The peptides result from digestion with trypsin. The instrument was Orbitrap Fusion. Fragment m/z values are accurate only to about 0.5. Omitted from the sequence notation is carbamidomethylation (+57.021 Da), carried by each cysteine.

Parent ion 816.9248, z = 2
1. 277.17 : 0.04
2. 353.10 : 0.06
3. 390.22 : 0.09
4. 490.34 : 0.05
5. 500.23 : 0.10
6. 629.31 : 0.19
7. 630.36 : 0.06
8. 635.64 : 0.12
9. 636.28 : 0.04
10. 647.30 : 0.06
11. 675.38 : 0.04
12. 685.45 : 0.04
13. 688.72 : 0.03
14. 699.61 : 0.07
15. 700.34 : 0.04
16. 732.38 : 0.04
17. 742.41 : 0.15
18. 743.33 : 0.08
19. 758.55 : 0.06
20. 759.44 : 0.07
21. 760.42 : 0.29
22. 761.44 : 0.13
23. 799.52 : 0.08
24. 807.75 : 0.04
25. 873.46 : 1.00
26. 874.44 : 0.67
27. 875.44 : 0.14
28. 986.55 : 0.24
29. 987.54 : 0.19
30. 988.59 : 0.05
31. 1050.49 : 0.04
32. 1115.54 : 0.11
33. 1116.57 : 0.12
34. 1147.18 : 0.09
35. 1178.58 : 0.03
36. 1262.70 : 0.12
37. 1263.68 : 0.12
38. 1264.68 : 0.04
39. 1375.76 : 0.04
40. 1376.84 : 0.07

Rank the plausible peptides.
#1 EQIFELPTGGAAIMR | 99%

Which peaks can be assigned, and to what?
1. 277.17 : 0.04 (?)
2. 353.10 : 0.06 (b3-H2O)
3. 390.22 : 0.09 (?)
4. 490.34 : 0.05 (?)
5. 500.23 : 0.10 (b4-H2O)
6. 629.31 : 0.19 (b5-H2O)
7. 630.36 : 0.06 (?)
8. 635.64 : 0.12 (?)
9. 636.28 : 0.04 (?)
10. 647.30 : 0.06 (b5)
11. 675.38 : 0.04 (y7)
12. 685.45 : 0.04 (?)
13. 688.72 : 0.03 (?)
14. 699.61 : 0.07 (?)
15. 700.34 : 0.04 (?)
16. 732.38 : 0.04 (a6)
17. 742.41 : 0.15 (b6-H2O)
18. 743.33 : 0.08 (?)
19. 758.55 : 0.06 (?)
20. 759.44 : 0.07 (y8-NH3)
21. 760.42 : 0.29 (b6)
22. 761.44 : 0.13 (b6 isotope)
23. 799.52 : 0.08 (?)
24. 807.75 : 0.04 (?)
25. 873.46 : 1.00 (y9)
26. 874.44 : 0.67 (y9 isotope)
27. 875.44 : 0.14 (?)
28. 986.55 : 0.24 (y10)
29. 987.54 : 0.19 (?)
30. 988.59 : 0.05 (?)
31. 1050.49 : 0.04 (?)
32. 1115.54 : 0.11 (y11)
33. 1116.57 : 0.12 (?)
34. 1147.18 : 0.09 (?)
35. 1178.58 : 0.03 (?)
36. 1262.70 : 0.12 (y12)
37. 1263.68 : 0.12 (y12 isotope)
38. 1264.68 : 0.04 (?)
39. 1375.76 : 0.04 (y13)
40. 1376.84 : 0.07 (?)

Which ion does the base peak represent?
At m/z 873.46: y9, corresponding to the last 9 residues (PTGGAAIMR), charge 1+.

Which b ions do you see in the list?
b5 and b6.